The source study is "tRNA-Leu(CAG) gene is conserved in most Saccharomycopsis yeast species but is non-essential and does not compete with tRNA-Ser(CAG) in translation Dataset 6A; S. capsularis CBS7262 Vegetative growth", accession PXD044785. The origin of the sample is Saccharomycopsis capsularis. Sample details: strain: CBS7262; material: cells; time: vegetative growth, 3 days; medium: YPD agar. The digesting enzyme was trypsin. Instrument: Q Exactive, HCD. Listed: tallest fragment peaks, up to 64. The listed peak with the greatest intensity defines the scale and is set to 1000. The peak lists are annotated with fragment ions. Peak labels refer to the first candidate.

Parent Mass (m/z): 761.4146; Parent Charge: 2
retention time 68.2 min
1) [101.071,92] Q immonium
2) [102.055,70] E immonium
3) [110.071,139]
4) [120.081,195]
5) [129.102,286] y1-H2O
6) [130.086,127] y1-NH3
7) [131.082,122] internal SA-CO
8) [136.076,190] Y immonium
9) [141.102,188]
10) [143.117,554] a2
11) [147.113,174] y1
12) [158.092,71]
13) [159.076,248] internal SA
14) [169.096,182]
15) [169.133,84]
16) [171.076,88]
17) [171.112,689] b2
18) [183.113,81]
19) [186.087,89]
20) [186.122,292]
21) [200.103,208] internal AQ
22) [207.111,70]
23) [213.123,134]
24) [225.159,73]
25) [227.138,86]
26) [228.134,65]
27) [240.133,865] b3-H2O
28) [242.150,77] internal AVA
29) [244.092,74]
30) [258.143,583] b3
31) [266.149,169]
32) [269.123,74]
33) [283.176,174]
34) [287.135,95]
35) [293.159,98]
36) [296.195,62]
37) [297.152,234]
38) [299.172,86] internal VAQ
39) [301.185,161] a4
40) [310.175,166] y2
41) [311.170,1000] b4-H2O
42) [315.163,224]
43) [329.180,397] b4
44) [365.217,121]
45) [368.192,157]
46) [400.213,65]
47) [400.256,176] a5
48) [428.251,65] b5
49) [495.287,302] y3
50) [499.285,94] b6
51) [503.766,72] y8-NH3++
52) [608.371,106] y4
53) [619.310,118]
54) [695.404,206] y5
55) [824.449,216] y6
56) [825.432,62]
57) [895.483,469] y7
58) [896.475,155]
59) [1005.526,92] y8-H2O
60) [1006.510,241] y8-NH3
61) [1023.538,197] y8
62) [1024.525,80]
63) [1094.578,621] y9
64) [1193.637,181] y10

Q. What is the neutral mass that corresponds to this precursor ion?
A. The m/z less the proton mass (1.00728), all multiplied by 2, is 1520.815 Da.

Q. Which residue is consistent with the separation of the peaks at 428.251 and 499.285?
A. The residue mass of alanine (A) is 71.037, which matches the gap of 71.034.

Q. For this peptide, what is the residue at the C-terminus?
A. K, that is, lysine.

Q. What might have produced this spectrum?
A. {"GLSAVAQAESLK(cam)YK": "high, 90%"}

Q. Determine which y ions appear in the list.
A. y1, y2, y3, y4, y5, y6, y7, y8, y9 and y10.

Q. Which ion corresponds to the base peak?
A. m/z 311.170 is due to b4-H2O, that is, the first 4 residues (GLSA), charge 1+ after loss of water.

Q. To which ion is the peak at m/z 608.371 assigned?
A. The identity of the m/z 608.371 peak is y4: the last 4 residues (LKYK), charge 1+.